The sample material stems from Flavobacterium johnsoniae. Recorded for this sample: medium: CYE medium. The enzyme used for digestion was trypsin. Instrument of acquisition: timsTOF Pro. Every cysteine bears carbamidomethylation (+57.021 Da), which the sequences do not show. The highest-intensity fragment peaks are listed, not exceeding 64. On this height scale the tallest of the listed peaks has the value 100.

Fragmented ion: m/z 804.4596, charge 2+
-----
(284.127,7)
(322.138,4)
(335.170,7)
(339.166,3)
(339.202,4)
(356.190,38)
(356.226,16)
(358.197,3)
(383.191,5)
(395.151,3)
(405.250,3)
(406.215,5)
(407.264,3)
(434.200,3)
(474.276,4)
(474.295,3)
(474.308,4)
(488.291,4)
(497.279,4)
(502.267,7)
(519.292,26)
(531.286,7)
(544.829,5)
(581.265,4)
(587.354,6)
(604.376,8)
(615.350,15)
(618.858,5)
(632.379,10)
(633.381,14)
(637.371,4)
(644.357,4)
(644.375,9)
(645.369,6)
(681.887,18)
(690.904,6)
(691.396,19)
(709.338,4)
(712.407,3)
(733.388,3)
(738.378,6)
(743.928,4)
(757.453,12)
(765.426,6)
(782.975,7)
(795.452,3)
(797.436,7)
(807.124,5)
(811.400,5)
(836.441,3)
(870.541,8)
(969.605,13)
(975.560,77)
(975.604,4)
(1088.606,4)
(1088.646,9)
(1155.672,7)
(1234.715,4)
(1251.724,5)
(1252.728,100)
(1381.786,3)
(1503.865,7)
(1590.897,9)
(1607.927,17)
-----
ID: NLQPGEVLLLENLR (near certain)
Modifications: none | Molecular formula: C71H122N20O22 | Monoisotopic mass: 1606.9043 Da | Share of listed intensity explained: 39% | Bond coverage: 8 of 13 | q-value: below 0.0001 | Protein: Phosphoglycerate kinase (pgk, A0A1M6PP41) | Protein's organism: Flavobacterium johnsoniae | Residues whose order the peaks leave open: N1-L2, G5-E6, E11-R14
Assigned peaks: b3-NH3 (339.166), internal-LQP (339.202), b3 (356.190), internal-PGEV (383.191), y4 (531.286), y5 (644.375), y12-H2O 2+ (681.887), y12 2+ (690.904), b7 (738.378), y6 (757.453), precursor-H2O 2+ (795.452), y7 (870.541), y8 (969.605), y10 (1155.672), y11-H2O (1234.715), y11 (1252.728)